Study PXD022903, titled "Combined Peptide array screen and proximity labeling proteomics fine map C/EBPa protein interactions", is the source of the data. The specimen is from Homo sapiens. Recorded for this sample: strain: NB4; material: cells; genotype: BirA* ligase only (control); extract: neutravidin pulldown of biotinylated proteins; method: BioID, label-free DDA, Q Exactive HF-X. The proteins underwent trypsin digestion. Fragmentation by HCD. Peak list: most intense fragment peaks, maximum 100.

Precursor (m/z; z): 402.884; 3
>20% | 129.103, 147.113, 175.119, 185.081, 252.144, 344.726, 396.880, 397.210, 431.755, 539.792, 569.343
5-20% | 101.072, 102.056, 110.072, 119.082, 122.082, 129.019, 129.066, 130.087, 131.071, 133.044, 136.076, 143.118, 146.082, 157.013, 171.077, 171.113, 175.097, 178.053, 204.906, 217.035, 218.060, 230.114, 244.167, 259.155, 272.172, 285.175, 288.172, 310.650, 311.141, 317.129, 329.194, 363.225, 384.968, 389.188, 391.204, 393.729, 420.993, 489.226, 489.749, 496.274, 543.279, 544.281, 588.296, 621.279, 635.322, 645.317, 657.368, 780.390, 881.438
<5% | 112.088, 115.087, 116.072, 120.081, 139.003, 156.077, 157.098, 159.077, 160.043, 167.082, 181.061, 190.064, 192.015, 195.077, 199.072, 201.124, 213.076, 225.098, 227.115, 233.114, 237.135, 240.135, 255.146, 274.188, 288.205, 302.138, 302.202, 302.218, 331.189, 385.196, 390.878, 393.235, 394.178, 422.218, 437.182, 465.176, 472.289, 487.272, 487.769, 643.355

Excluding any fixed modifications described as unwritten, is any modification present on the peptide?
No modification to report.

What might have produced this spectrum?
QSEHRPSLPR
Confidence: 99%

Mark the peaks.
a1	101.072
immonium E	102.056
immonium H	110.072
immonium R-NH3	112.088
y1	175.119
b2-NH3	199.072
y2-NH3	255.146
y2	272.172
y5 2+	285.175
y7 3+	288.172
b5-H2O 2+	310.650
b5-NH3 2+	311.141
y8 3+	331.189
y6 2+	363.225
precursor-H2O 3+	396.880
precursor-NH3 3+	397.210
y7 2+	431.755
b4-NH3	465.176
y4	472.289
y8-H2O 2+	487.272
y8-H2O 2+ isotope	487.769
y8 2+	496.274
y9 2+	539.792
y5	569.343
b5-NH3	621.279